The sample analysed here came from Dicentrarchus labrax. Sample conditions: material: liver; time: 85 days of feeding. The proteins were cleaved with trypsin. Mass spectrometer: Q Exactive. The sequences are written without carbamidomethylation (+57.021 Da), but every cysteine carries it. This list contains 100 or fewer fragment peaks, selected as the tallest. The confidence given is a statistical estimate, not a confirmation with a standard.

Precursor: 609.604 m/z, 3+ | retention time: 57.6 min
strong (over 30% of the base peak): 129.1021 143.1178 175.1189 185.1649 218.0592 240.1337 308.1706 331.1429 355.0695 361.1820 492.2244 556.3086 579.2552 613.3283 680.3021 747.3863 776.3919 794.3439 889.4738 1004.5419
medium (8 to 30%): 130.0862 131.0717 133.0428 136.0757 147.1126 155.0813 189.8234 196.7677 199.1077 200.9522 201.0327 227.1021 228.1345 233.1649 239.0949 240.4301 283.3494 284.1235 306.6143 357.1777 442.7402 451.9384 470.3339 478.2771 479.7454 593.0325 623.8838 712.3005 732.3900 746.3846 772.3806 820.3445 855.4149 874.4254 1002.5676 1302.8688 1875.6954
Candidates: {"GIGIHMYTCNTSMADR": "firm, 99%"}
Calculated mass: 1825.7910 Da
Bonds covered: 9 of 15
Protein match: Homogentisate 1,2-dioxygenase (hgd, A0A8C4HIJ2)
Species: Dicentrarchus labrax
Observed mass: 1825.790 Da
Specificity: one end was not made by the enzyme
Order not fixed by the main ion series: G1-G3, I4-H5, M6-Y7, T8-C9, A14-D15
What each peak is: {"175.1189": "y1", "361.1820": "y3", "492.2244": "y4", "579.2552": "y5", "680.3021": "y6", "794.3439": "y7", "228.1345": "b3", "478.2771": "b5", "772.3806": "b7", "855.4149": "b8-H2O", "143.1178": "a2", "308.1706": "internal GIH", "133.0428": "C(cam) immonium", "136.0757": "Y immonium"}